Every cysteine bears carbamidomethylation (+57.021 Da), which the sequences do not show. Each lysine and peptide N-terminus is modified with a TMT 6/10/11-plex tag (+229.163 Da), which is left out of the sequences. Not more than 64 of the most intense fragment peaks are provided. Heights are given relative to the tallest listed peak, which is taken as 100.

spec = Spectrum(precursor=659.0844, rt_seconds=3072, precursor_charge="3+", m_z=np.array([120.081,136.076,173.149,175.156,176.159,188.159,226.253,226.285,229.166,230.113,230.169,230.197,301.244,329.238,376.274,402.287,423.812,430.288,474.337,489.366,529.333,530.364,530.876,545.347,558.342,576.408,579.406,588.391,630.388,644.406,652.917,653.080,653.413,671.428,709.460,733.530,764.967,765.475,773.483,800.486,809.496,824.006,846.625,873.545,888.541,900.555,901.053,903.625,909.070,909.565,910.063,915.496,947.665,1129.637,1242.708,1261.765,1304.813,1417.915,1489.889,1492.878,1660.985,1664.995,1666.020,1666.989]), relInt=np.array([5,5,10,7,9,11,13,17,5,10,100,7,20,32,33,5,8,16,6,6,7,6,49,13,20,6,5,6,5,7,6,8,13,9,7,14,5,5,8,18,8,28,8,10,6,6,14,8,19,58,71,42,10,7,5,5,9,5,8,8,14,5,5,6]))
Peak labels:
- 376.274: y1
- 733.530: y2
- 846.625: y3
- 423.812: y3^2+
- 947.665: y4
- 474.337: y4^2+
- 530.876: y5^2+
- 588.391: y6^2+
- 1304.813: y7
- 652.917: y7^2+
- 1417.915: y8
- 709.460: y8^2+
- 773.483: y9^2+
- 824.006: y10^2+
- 329.238: b1
- 430.288: b2
- 558.342: b3
- 671.428: b4
- 915.496: b6
- 1129.637: b8
- 1242.708: b9
- 644.406: y7-17^2+
- 764.967: y9-17^2+
- 301.244: a1
- 402.287: a2
- 653.080: p-18^3+
- 653.413: p-17^3+
- 230.113: int. TQ
- 230.169: intact tag
- 765.475: y9-17^2+ isotope
Candidate peptides:
- VTQLEDLTLKK - high
Mods: only the fixed ones | Calculated monoisotopic mass: 1974.2334 Da | Share of listed intensity explained: 55% | Cleavages seen: 10 of 10 | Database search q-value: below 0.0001 | Taxon: Homo sapiens | Order taken from the database: none

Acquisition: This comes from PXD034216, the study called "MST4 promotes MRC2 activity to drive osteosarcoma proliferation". The sample was prepared from Homo sapiens. Recorded for this sample: strain: SaOS-2; material: osteosarcoma cells; tmt mix: MST4 overexpression and empty vector control, three replicates each. The sample was digested using trypsin. Which instrument and fragmentation? Orbitrap Fusion and HCD.